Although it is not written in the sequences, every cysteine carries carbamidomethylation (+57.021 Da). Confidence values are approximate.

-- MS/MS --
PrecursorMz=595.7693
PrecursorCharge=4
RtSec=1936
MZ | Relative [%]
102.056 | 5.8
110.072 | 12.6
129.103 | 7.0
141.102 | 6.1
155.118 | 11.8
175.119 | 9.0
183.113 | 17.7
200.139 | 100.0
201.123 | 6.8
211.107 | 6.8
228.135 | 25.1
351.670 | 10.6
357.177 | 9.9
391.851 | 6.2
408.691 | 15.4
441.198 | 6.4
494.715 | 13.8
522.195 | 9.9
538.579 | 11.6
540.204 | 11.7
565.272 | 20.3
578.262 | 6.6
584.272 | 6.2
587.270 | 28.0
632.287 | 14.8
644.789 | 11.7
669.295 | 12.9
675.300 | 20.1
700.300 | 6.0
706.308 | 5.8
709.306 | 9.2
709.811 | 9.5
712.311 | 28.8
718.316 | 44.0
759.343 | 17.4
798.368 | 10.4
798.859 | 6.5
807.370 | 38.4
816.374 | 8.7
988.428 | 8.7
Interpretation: NLEEGSHPVEN[Deamidated]GKGDGGHGGFER
Certainty: secure, 98%
Modifications: deamidation on N11
Molecular formula: C98H146N32O38
Precursor error: +0.2 ppm
Fragment annotation: {"175.119": "y_1", "565.272": "y_5", "351.670": "y_6^2", "816.374": "y_8", "408.691": "y_8^2", "988.428": "y_10", "494.715": "y_10^2", "587.270": "y_12^2", "391.851": "y_12^3", "644.789": "y_13^2", "709.306": "y_14^2", "807.370": "y_16^2", "538.579": "y_16^3", "584.272": "y_17^3", "632.287": "y_19^3", "675.300": "y_20^3", "718.316": "y_21^3", "228.135": "b_2", "357.177": "b_3", "798.368": "y_8-18", "578.262": "y_12-18^2", "700.300": "y_14-18^2", "798.859": "y_16-17^2", "211.107": "b_2-17", "200.139": "a_2", "441.198": "internal PVEN[Deamidated]", "102.056": "immonium E", "110.072": "immonium H", "709.811": "y_14^2 13C"}

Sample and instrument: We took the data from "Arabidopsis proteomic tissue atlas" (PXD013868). The sample derives from Arabidopsis thaliana. Recorded for this sample: strain: Columbia-0; genotype: wild type. For digestion, trypsin was used. Spectra were acquired by HCD fragmentation; the instrument was Q Exactive HF.